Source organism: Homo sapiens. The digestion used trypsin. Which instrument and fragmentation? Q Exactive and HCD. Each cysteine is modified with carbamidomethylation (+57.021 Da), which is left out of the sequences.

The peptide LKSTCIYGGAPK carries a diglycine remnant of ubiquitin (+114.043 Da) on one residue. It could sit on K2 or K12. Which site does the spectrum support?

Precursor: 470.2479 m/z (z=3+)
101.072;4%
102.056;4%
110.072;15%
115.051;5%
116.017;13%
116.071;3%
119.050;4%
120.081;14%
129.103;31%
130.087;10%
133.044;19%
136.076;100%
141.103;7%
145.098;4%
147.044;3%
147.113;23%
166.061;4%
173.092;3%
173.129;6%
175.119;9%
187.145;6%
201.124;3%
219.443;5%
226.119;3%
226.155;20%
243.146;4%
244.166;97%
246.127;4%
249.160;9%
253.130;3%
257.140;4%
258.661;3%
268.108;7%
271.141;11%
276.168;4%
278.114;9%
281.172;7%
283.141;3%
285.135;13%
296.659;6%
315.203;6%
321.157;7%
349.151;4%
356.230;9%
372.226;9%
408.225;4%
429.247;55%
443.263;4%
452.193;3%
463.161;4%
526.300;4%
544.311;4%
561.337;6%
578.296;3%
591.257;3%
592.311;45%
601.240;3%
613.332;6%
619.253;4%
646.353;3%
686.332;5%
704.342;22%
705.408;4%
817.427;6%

Looking at y(1) at 147.113, y(2) at 244.166 and y(6) at 592.311, the match is with K2, not with K12. LK[GG]STCIYGGAPK, modified at K2.

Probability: 0.98
Ions assigned:
mz,ion
115.05,internal GG
129.10,y(1)-H2O
130.09,y(1)-NH3
133.04,imm(C(cam))
136.08,imm(Y)
147.11,y(1)
226.12,internal GAP
226.16,y(2)-H2O
244.17,y(2)
278.11,internal YGG
283.14,internal GGAP
296.66,y(6)^2+
315.20,y(3)
349.15,internal YGGA
356.23,b(2)
372.23,y(4)
429.25,y(5)
443.26,b(3)
526.30,b(4)-H2O
544.31,b(4)
591.26,internal K[GG]STC
592.31,y(6)
686.33,b(5)-H2O
704.34,b(5)
817.43,b(6)